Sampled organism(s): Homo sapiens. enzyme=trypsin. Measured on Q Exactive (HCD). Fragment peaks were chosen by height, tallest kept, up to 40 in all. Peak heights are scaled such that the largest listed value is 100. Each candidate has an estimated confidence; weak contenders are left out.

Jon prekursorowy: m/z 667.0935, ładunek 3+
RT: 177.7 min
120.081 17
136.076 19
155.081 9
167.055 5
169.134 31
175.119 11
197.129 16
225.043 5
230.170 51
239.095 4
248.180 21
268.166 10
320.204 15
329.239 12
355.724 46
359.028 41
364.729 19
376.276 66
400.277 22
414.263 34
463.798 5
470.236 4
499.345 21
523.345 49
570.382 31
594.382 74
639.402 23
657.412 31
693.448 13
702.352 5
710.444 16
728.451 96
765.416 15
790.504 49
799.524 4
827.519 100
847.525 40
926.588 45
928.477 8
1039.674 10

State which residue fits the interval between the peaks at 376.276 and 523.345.
Gap 147.069: phenylalanine (F), residue mass 147.068.

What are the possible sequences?
[+229.1629]-VAVASAVVLLGPVAFK[+229.1629]
Confidence in the match: 0.99

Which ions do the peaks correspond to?
y1 +K[+229.1629]: 376.276
y2 +F: 523.345
y3 +A: 594.382
y4 +V: 693.448
y5 +P: 790.504
y6 +G: 847.525
b1 +[+229.1629]-V: 329.239
b2 +A: 400.277
b3 +V: 499.345
b4 +A: 570.382
b5 +S: 657.412
b6 +A: 728.451
b7 +V: 827.519
b8 +V: 926.588
b9 +L: 1039.674
b5-H2O: 639.402
b6-H2O: 710.444
a7: 799.524
int GP: 155.081
int PV-CO: 169.134
int PV: 197.129
int LGP: 268.166
F immonium: 120.081
cleaved tag: 230.170

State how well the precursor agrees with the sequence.
Referenced to the computed m/z of 667.0955, the error is -3.0 ppm.

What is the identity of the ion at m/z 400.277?
What appears at m/z 400.277 is b2, namely the first 2 residues (VA), charge 1+.

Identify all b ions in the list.
b1, b2, b3, b4, b5, b6, b7, b8 and b9.

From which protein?
Molybdenum cofactor biosynthesis protein 1 (MOCS1, Q9NZB8), residues 505 to 520.